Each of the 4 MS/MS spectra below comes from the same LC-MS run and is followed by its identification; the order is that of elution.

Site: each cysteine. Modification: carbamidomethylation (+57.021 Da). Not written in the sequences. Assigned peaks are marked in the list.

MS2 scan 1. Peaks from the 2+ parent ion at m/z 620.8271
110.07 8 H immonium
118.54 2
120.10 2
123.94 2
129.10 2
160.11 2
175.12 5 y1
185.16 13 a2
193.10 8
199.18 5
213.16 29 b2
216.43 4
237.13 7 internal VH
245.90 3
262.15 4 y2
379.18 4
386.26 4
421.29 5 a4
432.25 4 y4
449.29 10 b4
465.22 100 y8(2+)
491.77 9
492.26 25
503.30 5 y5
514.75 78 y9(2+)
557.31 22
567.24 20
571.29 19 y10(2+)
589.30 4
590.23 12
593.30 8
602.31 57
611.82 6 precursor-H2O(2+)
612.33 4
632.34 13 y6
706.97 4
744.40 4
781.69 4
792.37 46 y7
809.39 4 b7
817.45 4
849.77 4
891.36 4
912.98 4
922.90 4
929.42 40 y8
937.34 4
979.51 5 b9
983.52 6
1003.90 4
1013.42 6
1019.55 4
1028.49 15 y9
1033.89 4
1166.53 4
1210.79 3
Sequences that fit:
#1 VLVHCEAGISR (0.99)
Monoisotopic mass: 1239.6394 Da
Error: +0.2 ppm

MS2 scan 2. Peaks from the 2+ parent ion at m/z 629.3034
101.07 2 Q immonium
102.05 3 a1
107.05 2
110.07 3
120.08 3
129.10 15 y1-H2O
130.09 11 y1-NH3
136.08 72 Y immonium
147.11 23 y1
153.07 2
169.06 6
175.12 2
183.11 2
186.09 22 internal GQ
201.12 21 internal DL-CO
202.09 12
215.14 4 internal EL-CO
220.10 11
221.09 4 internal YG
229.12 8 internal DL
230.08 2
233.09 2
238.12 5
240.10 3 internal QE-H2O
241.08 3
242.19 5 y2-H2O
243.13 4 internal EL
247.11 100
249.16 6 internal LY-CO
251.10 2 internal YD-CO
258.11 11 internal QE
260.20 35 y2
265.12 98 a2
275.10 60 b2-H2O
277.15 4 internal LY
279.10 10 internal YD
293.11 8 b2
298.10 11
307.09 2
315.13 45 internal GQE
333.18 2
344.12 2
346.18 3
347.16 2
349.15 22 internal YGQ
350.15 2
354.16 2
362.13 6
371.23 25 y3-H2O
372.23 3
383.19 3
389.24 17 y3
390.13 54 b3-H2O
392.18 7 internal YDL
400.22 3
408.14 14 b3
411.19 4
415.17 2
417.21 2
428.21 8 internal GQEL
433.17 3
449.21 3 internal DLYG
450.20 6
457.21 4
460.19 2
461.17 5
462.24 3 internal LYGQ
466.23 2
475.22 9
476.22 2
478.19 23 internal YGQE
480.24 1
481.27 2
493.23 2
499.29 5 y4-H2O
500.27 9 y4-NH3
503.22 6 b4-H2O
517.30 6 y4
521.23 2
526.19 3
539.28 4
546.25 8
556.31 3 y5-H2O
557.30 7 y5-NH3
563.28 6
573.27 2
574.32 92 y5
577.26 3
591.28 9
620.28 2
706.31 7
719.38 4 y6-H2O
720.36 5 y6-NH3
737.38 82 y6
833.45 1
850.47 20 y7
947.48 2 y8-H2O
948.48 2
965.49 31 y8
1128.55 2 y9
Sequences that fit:
#1 EYDLYGQELK (0.99)
Monoisotopic mass: 1256.5925 Da
Error: -0.2 ppm

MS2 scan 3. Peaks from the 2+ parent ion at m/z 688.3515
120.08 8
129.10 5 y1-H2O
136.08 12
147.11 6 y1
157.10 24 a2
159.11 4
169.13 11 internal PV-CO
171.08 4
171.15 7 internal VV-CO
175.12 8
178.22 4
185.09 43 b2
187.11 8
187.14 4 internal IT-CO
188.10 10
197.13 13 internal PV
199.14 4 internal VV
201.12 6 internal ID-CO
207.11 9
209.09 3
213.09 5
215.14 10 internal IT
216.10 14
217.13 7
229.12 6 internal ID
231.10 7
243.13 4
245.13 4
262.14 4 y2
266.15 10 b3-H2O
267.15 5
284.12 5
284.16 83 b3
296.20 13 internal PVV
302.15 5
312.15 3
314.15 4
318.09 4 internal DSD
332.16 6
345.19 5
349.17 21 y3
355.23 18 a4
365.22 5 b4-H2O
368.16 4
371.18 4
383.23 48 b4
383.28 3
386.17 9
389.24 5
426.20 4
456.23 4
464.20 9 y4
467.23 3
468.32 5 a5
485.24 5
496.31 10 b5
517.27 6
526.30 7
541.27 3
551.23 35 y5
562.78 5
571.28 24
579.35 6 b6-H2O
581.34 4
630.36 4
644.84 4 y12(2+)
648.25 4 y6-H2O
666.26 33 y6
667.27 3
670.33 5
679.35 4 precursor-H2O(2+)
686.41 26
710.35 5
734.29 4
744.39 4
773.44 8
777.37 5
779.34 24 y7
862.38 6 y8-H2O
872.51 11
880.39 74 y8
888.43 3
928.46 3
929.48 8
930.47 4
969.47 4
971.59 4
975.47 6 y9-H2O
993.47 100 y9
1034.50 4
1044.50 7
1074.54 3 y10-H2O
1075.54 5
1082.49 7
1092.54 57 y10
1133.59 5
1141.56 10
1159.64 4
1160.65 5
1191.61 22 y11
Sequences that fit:
#1 SPVVITIDSDSDK (0.99)
Monoisotopic mass: 1374.6878 Da
Error: +0.4 ppm

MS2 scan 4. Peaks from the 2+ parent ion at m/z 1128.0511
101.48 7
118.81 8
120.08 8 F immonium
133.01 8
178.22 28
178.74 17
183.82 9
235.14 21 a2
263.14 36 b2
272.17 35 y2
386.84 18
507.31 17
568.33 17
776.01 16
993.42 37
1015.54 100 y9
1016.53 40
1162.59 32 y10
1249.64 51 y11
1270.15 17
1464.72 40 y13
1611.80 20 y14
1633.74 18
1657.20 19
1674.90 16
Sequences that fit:
#1 VYFSFFNTSFPACSSLKPR (0.90)
Monoisotopic mass: 2254.0881 Da
Error: -0.2 ppm

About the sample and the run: Fragmentation was carried out by HCD. No biological sample was used; the peptides were synthesised.